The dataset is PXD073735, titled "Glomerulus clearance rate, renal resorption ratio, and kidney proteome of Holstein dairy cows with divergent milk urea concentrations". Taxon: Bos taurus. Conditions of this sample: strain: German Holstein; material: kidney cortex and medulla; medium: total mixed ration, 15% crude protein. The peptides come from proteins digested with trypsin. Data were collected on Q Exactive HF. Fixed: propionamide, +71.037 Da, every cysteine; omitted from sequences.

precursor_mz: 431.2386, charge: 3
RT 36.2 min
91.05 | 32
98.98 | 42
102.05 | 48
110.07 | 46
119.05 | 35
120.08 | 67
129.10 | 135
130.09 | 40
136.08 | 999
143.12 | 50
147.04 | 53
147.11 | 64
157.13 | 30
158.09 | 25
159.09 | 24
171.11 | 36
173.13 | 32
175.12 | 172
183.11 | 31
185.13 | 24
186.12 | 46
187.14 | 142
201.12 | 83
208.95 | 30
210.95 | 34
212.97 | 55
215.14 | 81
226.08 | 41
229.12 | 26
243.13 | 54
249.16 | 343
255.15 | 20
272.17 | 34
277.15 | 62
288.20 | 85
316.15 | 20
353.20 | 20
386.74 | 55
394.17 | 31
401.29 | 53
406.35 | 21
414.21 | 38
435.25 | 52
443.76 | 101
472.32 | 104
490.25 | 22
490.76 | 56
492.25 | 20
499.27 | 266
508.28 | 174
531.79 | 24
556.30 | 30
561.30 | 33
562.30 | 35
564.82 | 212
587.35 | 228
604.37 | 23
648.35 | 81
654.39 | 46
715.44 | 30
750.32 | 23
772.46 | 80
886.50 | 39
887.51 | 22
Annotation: 175.12 y_1 | 288.20 y_2 | 401.29 y_3 | 472.32 y_4 | 587.35 y_5 | 715.44 y_6 | 772.46 y_7 | 386.74 y_7^2+ | 443.76 y_8^2+ | 508.28 y_9^2+ | 564.82 y_10^2+ | 277.15 b_2 | 158.09 y_1-NH3 | 435.25 y_8-NH3^2+ | 499.27 y_9-H2O^2+ | 556.30 y_10-NH3^2+ | 249.16 a_2 | 157.13 int. AL-CO | 185.13 int. AL | 186.12 int. GK | 215.14 int. LE-CO | 243.13 int. LE | 102.05 Imm-E | 136.08 Imm-Y
Ranking: {"YLENGKDALLR": "99%"}
Error: +0.6 ppm
Backbone bonds with an ion: 10 of 10
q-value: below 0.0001